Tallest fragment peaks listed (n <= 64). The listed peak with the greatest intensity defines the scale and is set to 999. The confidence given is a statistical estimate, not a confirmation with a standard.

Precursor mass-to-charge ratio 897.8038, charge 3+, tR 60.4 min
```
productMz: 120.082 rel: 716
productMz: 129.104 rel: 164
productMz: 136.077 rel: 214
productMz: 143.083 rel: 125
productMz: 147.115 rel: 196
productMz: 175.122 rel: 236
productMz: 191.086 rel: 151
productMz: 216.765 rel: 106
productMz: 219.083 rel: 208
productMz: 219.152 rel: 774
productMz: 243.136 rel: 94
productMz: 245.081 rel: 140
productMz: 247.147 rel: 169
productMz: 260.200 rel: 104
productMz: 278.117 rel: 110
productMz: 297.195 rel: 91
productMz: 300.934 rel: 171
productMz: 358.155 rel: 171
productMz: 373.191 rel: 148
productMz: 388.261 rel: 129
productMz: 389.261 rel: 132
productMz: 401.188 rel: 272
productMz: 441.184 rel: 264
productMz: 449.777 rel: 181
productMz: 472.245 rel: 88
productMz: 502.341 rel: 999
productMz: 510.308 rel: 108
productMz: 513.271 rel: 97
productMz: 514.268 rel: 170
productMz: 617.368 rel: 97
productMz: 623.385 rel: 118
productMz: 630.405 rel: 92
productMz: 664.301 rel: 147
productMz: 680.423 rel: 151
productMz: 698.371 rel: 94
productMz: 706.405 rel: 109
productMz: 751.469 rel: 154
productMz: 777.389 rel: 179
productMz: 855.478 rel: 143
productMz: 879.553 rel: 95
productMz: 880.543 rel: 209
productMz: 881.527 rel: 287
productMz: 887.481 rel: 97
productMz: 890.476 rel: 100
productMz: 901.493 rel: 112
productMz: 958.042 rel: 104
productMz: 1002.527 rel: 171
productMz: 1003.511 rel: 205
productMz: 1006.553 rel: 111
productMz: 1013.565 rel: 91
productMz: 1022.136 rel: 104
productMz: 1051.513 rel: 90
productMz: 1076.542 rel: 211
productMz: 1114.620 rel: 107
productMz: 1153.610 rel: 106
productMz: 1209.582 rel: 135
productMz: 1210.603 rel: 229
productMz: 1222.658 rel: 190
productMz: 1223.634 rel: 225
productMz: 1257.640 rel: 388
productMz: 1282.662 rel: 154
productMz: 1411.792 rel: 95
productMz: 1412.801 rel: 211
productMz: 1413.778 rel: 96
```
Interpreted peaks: none made
Best hit: unassigned
Precursor neutral mass: 2690.390 Da

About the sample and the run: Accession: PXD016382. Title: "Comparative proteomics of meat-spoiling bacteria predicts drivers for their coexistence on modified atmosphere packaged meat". Sample details: material: bacterial cells; medium: meat simulation medium; time: exponential growth phase. Cleaved with trypsin. Data were collected with HCD fragmentation on Q Exactive HF-X.